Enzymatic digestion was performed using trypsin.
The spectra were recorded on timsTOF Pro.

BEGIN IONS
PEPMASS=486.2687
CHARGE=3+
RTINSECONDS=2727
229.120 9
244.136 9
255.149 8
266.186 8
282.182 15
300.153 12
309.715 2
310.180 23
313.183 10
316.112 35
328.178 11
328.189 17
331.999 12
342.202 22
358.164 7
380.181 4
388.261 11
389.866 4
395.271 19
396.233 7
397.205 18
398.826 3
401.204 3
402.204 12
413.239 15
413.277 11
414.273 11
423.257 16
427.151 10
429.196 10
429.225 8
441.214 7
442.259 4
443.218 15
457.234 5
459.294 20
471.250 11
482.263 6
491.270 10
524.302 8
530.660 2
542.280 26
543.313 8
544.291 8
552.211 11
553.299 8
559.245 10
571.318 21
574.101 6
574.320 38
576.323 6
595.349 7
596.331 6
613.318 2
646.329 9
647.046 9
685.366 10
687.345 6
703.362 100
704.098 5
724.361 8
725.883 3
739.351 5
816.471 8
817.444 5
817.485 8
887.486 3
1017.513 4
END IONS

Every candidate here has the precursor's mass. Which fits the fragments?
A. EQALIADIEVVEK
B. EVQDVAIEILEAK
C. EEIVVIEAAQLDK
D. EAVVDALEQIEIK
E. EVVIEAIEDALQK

Answer: E
The number of matched b and y ions is 0 for A, 1 for B, 4 for C, 1 for D and 7 for E.

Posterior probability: 99%
Peak annotations: [(229.120, "b2"), (310.180, "b3-H2O"), (316.112, "EDA internal"), (328.189, "b3"), (342.202, "VIE internal"), (358.164, "IED internal"), (388.261, "y3"), (413.239, "VIEA internal"), (423.257, "b4-H2O"), (442.259, "y4-NH3"), (443.218, "EAIE internal"), (459.294, "y4"), (574.320, "y5"), (703.362, "y6"), (887.486, "y8")]